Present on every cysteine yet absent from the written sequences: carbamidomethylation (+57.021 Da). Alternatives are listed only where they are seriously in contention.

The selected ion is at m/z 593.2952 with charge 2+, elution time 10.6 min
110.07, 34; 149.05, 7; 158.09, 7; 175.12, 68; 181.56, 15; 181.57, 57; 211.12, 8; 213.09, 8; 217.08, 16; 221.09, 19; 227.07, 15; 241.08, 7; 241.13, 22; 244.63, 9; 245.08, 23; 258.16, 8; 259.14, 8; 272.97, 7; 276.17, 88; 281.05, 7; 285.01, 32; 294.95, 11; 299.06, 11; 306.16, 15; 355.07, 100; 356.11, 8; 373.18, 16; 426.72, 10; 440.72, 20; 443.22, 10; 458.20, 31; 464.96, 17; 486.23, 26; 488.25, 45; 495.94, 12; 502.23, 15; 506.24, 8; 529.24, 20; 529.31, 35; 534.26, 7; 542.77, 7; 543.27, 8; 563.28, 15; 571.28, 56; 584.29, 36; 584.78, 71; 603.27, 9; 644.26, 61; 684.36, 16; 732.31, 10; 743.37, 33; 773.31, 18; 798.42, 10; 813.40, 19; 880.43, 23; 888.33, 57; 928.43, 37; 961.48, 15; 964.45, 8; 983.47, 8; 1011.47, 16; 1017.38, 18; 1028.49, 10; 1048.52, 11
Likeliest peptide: TRDEIQHMR 0.99
Modified residues: none; Elemental formula: C47H80N18O16S; Precursor mass error: +3.2 ppm; From protein: Pyruvate dehydrogenase E1 component subunit alpha, mitochondrial (PDA1, P16387); Location: 323-331; Protein's organism: Saccharomyces cerevisiae; Observed mass: 1184.576 Da
What each peak is:
110.07, 34 "imm H"; 149.05, 7 "none"; 158.09, 7 "y1-NH3"; 175.12, 68 "y1"; 181.56, 15 "none"; 181.57, 57 "none"; 211.12, 8 "none"; 213.09, 8 "none"; 217.08, 16 "none"; 221.09, 19 "none"; 227.07, 15 "none"; 241.08, 7 "none"; 241.13, 22 "b2-NH3"; 244.63, 9 "none"; 245.08, 23 "none"; 258.16, 8 "b2"; 259.14, 8 "none"; 272.97, 7 "none"; 276.17, 88 "none"; 281.05, 7 "none"; 285.01, 32 "none"; 294.95, 11 "none"; 299.06, 11 "none"; 306.16, 15 "y2"; 355.07, 100 "none"; 356.11, 8 "none"; 373.18, 16 "b3"; 426.72, 10 "none"; 440.72, 20 "b7++"; 443.22, 10 "y3"; 458.20, 31 "none"; 464.96, 17 "none"; 486.23, 26 "none"; 488.25, 45 "none"; 495.94, 12 "none"; 502.23, 15 "b4"; 506.24, 8 "b8++"; 529.24, 20 "none"; 529.31, 35 "none"; 534.26, 7 "y8-NH3++"; 542.77, 7 "y8++"; 543.27, 8 "y8++ iso1"; 563.28, 15 "none"; 571.28, 56 "y4"; 584.29, 36 "parent-H2O++"; 584.78, 71 "parent-NH3++"; 603.27, 9 "none"; 644.26, 61 "none"; 684.36, 16 "y5"; 732.31, 10 "none"; 743.37, 33 "b6"; 773.31, 18 "none"; 798.42, 10 "none"; 813.40, 19 "y6"; 880.43, 23 "b7"; 888.33, 57 "none"; 928.43, 37 "y7"; 961.48, 15 "none"; 964.45, 8 "none"; 983.47, 8 "none"; 1011.47, 16 "b8"; 1017.38, 18 "none"; 1028.49, 10 "none"; 1048.52, 11 "none"

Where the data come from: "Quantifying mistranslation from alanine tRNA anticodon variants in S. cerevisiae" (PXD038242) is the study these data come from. Sample organism: Saccharomyces cerevisiae. Conditions of this sample: material: cells; medium: medium lacking leucine and uracil. Digestion enzyme: trypsin. The measurements used Orbitrap Eclipse as the mass spectrometer and HCD for fragmentation.